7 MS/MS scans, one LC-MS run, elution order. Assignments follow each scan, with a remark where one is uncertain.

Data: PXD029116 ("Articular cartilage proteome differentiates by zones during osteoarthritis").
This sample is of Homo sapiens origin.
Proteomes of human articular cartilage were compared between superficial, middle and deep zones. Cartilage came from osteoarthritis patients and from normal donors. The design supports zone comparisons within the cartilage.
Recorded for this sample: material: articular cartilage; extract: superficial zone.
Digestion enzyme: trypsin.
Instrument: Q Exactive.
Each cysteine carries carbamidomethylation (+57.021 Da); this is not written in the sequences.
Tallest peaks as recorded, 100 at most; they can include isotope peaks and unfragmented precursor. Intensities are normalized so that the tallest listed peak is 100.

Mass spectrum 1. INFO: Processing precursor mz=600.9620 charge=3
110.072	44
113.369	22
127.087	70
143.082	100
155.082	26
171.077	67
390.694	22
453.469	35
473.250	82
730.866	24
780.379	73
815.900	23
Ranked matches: {"GP(+15.99)P(+15.99)GPP(+15.99)GKDGLP(+15.99)GHP(+15.99)GQR": 0.35}
Measured neutral mass: 1799.864 Da
Peak assignments: 110.072 H immonium, 127.087 GP-CO internal, 143.082 a2, 155.082 GP internal, 171.077 b2, 390.694 y7++, 473.250 y4, 730.866 y14++, 780.379 y7, 815.900 y16++

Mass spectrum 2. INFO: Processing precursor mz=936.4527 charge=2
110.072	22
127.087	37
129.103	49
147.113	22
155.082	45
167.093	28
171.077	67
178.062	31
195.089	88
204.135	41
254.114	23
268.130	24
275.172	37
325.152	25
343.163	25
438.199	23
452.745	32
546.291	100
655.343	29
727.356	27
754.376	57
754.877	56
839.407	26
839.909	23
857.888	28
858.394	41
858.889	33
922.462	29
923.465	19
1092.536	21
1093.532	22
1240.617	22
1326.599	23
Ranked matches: {"GHP(+15.99)GPP(+15.99)GPP(+15.99)GEQGLP(+15.99)GTAGK": 0.35}
Measured neutral mass: 1870.891 Da
Peak assignments: 110.072 H immonium, 127.087 GP-CO internal, 129.103 y1-H2O, 147.113 y1, 155.082 GP internal, 167.093 a2, 171.077 P(+15.99)G internal, 195.089 b2, 204.135 y2, 268.130 P(+15.99)GP internal, 275.172 y3, 325.152 GPP(+15.99)G internal, 343.163 P(+15.99)GTA internal, 438.199 P(+15.99)GPP(+15.99)G internal, 546.291 y6, 754.376 y16++, 754.877 y16++ M+1, 839.407 y18++, 839.909 y18++ M+1, 1240.617 y13

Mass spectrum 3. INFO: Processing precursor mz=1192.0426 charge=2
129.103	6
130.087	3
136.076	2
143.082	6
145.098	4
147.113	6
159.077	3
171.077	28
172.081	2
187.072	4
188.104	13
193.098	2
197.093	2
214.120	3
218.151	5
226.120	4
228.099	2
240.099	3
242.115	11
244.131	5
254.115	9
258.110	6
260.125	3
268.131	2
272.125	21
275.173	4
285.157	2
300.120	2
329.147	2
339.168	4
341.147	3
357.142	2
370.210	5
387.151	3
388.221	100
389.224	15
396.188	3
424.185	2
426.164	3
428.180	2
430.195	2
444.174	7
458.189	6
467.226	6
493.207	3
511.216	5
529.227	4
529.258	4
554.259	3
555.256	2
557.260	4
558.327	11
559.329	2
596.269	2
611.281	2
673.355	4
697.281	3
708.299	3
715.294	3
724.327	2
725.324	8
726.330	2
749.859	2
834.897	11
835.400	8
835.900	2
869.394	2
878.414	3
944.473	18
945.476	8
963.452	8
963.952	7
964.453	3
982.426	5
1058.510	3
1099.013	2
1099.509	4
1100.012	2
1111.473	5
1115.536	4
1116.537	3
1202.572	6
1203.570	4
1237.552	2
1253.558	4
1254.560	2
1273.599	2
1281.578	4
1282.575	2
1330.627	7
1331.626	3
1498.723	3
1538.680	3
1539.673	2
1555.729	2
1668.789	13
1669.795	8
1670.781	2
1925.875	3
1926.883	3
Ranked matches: {"GEP(+15.99)GTP(+15.99)GSP(+15.99)GPAGASGNP(+15.99)GTDGIP(+15.99)GAK": 0.75}
Measured neutral mass: 2382.071 Da
Peak assignments: 129.103 y1-H2O, 130.087 y1-NH3, 143.082 P(+15.99)G-CO internal, 147.113 y1, 159.077 a2, 171.077 P(+15.99)G internal, 172.081 P(+15.99)G internal M+1, 187.072 b2, 218.151 y2, 226.120 GPA internal, 228.099 NP(+15.99) internal, 240.099 P(+15.99)GS-H2O internal, 242.115 P(+15.99)GA internal, 258.110 P(+15.99)GS internal, 268.131 P(+15.99)GP internal, 272.125 a3, 275.173 y3, 300.120 b3, 329.147 a4, 339.168 P(+15.99)GPA internal, 357.142 b4, 370.210 y4-H2O, 387.151 P(+15.99)GTD internal, 388.221 y4, 389.224 y4 M+1, 396.188 P(+15.99)GPAG internal, 428.180 P(+15.99)GSP(+15.99)G internal, 430.195 a5, 444.174 P(+15.99)GTDG internal, 458.189 b5, 467.226 P(+15.99)GPAGA internal, 529.227 P(+15.99)GTP(+15.99)GS internal, 557.260 P(+15.99)GTDGI internal, 558.327 y6, 559.329 y6 M+1, 673.355 y7, 697.281 b8-H2O, 715.294 b8, 749.859 y17++, 834.897 y19++, 835.400 y19++ M+1, 835.900 y19++ M+2, 878.414 y20++, 944.473 y10, 945.476 y10 M+1, 963.452 y22++, 963.952 y22++ M+1, 964.453 y22++ M+2, 1058.510 y11, 1099.013 y25++, 1099.509 y25++ M+1, 1100.012 y25++ M+2, 1115.536 y12, 1116.537 y12 M+1, 1202.572 y13, 1203.570 y13 M+1, 1273.599 y14, 1330.627 y15, 1331.626 y15 M+1, 1498.723 y17, 1555.729 y18, 1668.789 y19, 1669.795 y19 M+1

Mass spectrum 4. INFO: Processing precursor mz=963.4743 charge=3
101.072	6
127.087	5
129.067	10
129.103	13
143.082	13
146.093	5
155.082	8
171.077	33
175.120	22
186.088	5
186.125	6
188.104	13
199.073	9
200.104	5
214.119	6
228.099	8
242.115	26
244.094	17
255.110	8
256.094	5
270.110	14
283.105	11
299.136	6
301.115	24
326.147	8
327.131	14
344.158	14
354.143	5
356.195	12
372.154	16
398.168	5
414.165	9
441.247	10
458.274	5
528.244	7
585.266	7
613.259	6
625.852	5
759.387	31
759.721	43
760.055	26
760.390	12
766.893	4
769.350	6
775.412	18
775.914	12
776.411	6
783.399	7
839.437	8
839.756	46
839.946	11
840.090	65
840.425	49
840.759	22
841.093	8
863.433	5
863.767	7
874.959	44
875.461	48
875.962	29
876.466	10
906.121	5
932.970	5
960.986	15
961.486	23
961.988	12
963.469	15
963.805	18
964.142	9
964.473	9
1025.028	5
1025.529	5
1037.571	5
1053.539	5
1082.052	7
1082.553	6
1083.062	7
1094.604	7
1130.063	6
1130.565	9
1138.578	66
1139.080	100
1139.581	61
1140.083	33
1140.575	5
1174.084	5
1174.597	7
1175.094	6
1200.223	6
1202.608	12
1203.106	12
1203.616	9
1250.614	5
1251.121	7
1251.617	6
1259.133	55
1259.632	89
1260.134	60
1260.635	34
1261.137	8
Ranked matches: {"GDAGAP(+15.99)GAP(+15.99)GGKGDAGAP(+15.99)GERGPP(+15.99)GLAGAP(+15.99)GLR": 0.70}
Measured neutral mass: 2887.401 Da
Peak assignments: 101.072 AG-CO internal, 127.087 GP-CO internal, 129.067 AG internal, 143.082 P(+15.99)G-CO internal, 155.082 GP internal, 171.077 P(+15.99)G internal, 175.120 y1, 186.125 GK internal, 200.104 AGA internal, 228.099 P(+15.99)GG internal, 242.115 GAP(+15.99) internal, 244.094 b3, 283.105 b4-H2O, 299.136 GAP(+15.99)G internal, 301.115 b4, 344.158 a5, 354.143 b5-H2O, 356.195 P(+15.99)GGK internal, 372.154 b5, 441.247 y4-NH3, 458.274 y4, 528.244 P(+15.99)GGKGD internal, 585.266 a8, 613.259 b8, 625.852 y13++, 766.893 y16-NH3++, 775.412 y16++, 775.914 y16++ M+1, 776.411 y16++ M+2, 839.437 y18++, 839.946 y18++ M+1, 874.959 y19++, 875.461 y19++ M+1, 875.962 y19++ M+2, 876.466 y19++ M+3, 906.121 y31+++, 960.986 y21++, 961.486 y21++ M+1, 961.988 y21++ M+2, 963.469 p+++, 963.805 p+++ M+1, 964.142 p+++ M+2, 964.473 p+++ M+3, 1025.028 y22++, 1025.529 y22++ M+1, 1037.571 y11, 1053.539 y23++, 1082.052 y24++, 1082.553 y24++ M+1, 1083.062 y24++ M+2, 1094.604 y12, 1130.063 y25-NH3++, 1130.565 y25-NH3++ M+1, 1138.578 y25++, 1139.080 y25++ M+1, 1139.581 y25++ M+2, 1140.083 y25++ M+3, 1202.608 y27++, 1203.106 y27++ M+1, 1203.616 y27++ M+2, 1250.614 y28-NH3++, 1251.121 y28-NH3++ M+1, 1251.617 y28-NH3++ M+2, 1259.133 y28++, 1259.632 y28++ M+1, 1260.134 y28++ M+2, 1260.635 y28++ M+3

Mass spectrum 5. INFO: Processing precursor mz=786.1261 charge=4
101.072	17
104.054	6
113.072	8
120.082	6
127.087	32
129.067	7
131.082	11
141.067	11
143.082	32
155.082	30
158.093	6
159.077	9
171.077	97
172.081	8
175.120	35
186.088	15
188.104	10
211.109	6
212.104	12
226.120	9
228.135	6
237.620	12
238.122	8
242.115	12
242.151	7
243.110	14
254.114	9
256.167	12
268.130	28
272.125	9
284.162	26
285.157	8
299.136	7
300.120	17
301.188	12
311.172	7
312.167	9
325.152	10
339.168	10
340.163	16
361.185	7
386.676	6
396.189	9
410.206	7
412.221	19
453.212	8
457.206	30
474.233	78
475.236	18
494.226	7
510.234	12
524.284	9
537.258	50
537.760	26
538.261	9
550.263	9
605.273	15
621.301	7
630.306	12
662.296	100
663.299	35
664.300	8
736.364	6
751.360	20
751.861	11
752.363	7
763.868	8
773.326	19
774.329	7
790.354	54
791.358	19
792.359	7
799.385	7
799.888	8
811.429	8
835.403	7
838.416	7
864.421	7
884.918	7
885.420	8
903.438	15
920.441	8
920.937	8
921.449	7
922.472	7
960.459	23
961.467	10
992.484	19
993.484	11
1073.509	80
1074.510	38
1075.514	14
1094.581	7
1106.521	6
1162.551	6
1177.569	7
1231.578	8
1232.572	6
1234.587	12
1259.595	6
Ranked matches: {"GGAGPP(+15.99)GPEGGKGAAGPP(+15.99)GPP(+15.99)GAAGTP(+15.99)GLQGMP(+15.99)GER": 0.70}
Measured neutral mass: 3140.475 Da
Peak assignments: 101.072 Q immonium, 104.054 M immonium, 127.087 GP-CO internal, 129.067 GA internal, 131.082 GT-CO internal, 141.067 GT-H2O internal, 143.082 AA internal, 155.082 GP internal, 158.093 a3, 159.077 GT internal, 171.077 P(+15.99)G internal, 172.081 P(+15.99)G internal M+1, 175.120 y1, 186.088 b3, 211.109 PP(+15.99) internal, 226.120 AGP internal, 237.620 y4++, 238.122 y4++ M+1, 242.115 P(+15.99)GA internal, 242.151 LQ internal, 243.110 b4, 254.114 GTP(+15.99)-H2O internal, 268.130 GPP(+15.99) internal, 272.125 GTP(+15.99) internal, 284.162 P(+15.99)GL internal, 300.120 P(+15.99)GE internal, 312.167 a5, 325.152 GPP(+15.99)G internal, 339.168 AGPP(+15.99) internal, 340.163 b5, 361.185 y3, 386.676 y7-H2O++, 410.206 PP(+15.99)GAA internal, 412.221 P(+15.99)GLQ internal, 453.212 b6, 457.206 y4-NH3, 474.233 y4, 475.236 y4 M+1, 494.226 PP(+15.99)GPE internal, 510.234 b7, 537.258 y10++, 537.760 y10++ M+1, 538.261 y10++ M+2, 605.273 y5, 662.296 y6, 663.299 y6 M+1, 664.300 y6 M+2, 751.360 b19++, 751.861 b19++ M+1, 752.363 b19++ M+2, 773.326 y7-NH3, 774.329 y7-NH3 M+1, 790.354 y7, 791.358 y7 M+1, 792.359 y7 M+2, 799.888 b20++, 884.918 b22++, 885.420 y8-H2O, 903.438 y8, 920.441 b23++, 920.937 b23++ M+1, 960.459 y9, 961.467 y9 M+1, 1073.509 y10, 1074.510 y10 M+1, 1075.514 y10 M+2, 1106.521 b14, 1177.569 b15, 1231.578 y12, 1232.572 y12 M+1, 1234.587 b16, 1259.595 y28-NH3++

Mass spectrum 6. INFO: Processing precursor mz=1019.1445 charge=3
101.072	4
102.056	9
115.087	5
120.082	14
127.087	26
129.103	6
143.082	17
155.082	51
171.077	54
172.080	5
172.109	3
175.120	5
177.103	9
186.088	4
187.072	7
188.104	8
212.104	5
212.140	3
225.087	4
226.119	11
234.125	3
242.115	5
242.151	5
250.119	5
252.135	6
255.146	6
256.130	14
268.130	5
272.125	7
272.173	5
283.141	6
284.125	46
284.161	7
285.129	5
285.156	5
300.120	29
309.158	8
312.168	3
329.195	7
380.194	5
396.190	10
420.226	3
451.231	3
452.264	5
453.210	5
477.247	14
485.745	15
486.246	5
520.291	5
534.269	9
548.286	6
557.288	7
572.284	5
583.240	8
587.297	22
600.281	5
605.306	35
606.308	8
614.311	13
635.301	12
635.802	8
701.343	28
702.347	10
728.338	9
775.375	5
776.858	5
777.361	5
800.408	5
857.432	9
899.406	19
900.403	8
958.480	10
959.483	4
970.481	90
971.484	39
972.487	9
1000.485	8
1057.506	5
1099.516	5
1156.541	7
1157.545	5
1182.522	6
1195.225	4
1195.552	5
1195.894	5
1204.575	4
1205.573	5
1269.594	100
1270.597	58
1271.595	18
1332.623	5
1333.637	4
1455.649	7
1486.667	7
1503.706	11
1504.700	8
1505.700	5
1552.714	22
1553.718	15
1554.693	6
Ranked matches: {"GPPGPAGAP(+15.99)GPQGFQGNPGEP(+15.99)GEP(+15.99)GVSGPMGPR": 0.75}
Measured neutral mass: 3054.412 Da
Peak assignments: 101.072 Q immonium, 102.056 E immonium, 120.082 F immonium, 127.087 a2, 143.082 P(+15.99)G-CO internal, 155.082 b2, 171.077 P(+15.99)G internal, 172.080 P(+15.99)G internal M+1, 175.120 y1, 186.088 QG internal, 187.072 GE internal, 212.104 NP internal, 226.119 PQ internal, 234.125 b3-H2O, 242.115 GAP(+15.99) internal, 252.135 b3, 255.146 y2-NH3, 268.130 P(+15.99)GP internal, 272.173 y2, 283.141 GPQ internal, 284.125 PGE internal, 285.129 PGE internal M+1, 300.120 GEP(+15.99) internal, 309.158 b4, 312.168 y3-NH3, 329.195 y3, 380.194 PGPAG internal, 396.190 P(+15.99)GPQ internal, 420.226 PPGPA internal, 451.231 PGPAGA internal, 453.210 P(+15.99)GPQG internal, 477.247 b6, 485.745 y10++, 486.246 y10++ M+1, 534.269 b7, 557.288 y5, 583.240 PGEP(+15.99)GE internal, 587.297 b8-H2O, 600.281 P(+15.99)GPQGF internal, 605.306 b8, 606.308 b8 M+1, 614.311 y6, 635.301 y13++, 635.802 y13++ M+1, 701.343 y7, 702.347 y7 M+1, 728.338 y15++, 775.375 b10, 776.858 y16++, 777.361 y16++ M+1, 800.408 y8, 857.432 y9, 970.481 y10, 971.484 y10 M+1, 972.487 y10 M+2, 1000.485 b12, 1057.506 b13, 1099.516 y11, 1156.541 y12, 1157.545 y12 M+1, 1204.575 b14, 1205.573 b14 M+1, 1269.594 y13, 1270.597 y13 M+1, 1271.595 y13 M+2, 1455.649 y15, 1486.667 b17-NH3, 1503.706 b17, 1504.700 b17 M+1, 1505.700 b17 M+2, 1552.714 y16, 1553.718 y16 M+1

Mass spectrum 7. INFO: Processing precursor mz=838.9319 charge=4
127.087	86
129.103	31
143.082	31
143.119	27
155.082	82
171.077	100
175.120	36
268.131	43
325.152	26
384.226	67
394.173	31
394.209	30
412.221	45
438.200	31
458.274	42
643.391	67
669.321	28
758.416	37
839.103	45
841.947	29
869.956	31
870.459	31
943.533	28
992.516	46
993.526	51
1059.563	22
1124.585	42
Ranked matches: {"GPSGLP(+15.99)GSP(+15.99)GPP(+15.99)GPP(+15.99)GIQGPAGLDGLDGKDGKP(+15.99)GLR": 0.25}
Measured neutral mass: 3351.698 Da
Peak assignments: 127.087 a2, 143.082 P(+15.99)G-CO internal, 155.082 b2, 171.077 P(+15.99)G internal, 175.120 y1, 268.131 P(+15.99)GP internal, 325.152 GPP(+15.99)G internal, 384.226 a5, 394.209 b5-H2O, 412.221 b5, 438.200 P(+15.99)GPP(+15.99)G internal, 458.274 y4, 643.391 y6, 669.321 b8, 758.416 y7, 869.956 y18++, 870.459 y18++ M+1, 943.533 y9